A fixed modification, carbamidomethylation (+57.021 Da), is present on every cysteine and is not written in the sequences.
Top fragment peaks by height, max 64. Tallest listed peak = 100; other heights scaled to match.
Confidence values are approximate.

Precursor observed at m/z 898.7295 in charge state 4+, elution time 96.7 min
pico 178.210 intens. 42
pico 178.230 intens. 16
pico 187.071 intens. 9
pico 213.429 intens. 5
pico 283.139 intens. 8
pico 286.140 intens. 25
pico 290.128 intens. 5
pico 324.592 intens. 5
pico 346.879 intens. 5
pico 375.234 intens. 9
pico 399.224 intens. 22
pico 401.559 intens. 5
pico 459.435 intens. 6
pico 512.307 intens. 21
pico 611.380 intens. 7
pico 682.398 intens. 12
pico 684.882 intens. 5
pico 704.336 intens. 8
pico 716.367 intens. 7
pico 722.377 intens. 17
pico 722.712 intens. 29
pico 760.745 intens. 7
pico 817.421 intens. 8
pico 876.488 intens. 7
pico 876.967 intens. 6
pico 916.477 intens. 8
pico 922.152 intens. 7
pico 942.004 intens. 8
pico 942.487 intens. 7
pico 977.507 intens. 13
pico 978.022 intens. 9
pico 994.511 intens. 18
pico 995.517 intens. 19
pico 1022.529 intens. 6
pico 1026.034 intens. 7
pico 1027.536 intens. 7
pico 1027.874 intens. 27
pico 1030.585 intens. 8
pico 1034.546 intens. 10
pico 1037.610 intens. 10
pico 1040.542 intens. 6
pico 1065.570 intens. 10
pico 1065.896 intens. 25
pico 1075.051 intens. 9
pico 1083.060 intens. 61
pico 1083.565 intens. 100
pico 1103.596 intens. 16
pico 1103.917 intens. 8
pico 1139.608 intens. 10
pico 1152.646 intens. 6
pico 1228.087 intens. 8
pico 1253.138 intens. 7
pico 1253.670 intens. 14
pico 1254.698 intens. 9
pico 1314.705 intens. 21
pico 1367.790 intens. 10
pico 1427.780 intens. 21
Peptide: DAVLLVFANKQDLPNAMNAAEITDK[GG]LGLHSLR
Assignment confidence: almost certain
Mass error: +0.3 ppm
Cleavages seen: 17 of 31
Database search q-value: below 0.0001
Order not shown by the fragments: D1-A2, F7-D12, A19-T23, K25-L26, G27-L28, S30-R32
Peak identities: 1083.565 y19++ 13C, 1083.060 y19++, 722.712 y19+++ 13C, 286.140 b3, 399.224 b4, 1314.705 b12, 1427.780 b13, 512.307 b5, 994.511 y26+++, 722.377 y19+++, 977.507 y17++, 682.398 y6, 1139.608 y20++, 1037.610 y8, 1034.546 y18++, 978.022 b18++, 187.071 b2, 375.234 y3, 942.004 y16++, 283.139 int. PNA, 1027.536 b28+++, 1026.034 y18-NH3++, 611.380 b6, 876.488 y15++, 1152.646 y9, 1040.542 b20-NH3++

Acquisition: The sample was obtained from Homo sapiens. Proteins were subjected to digestion with trypsin. How were the spectra acquired? On Orbitrap Fusion Lumos, using HCD.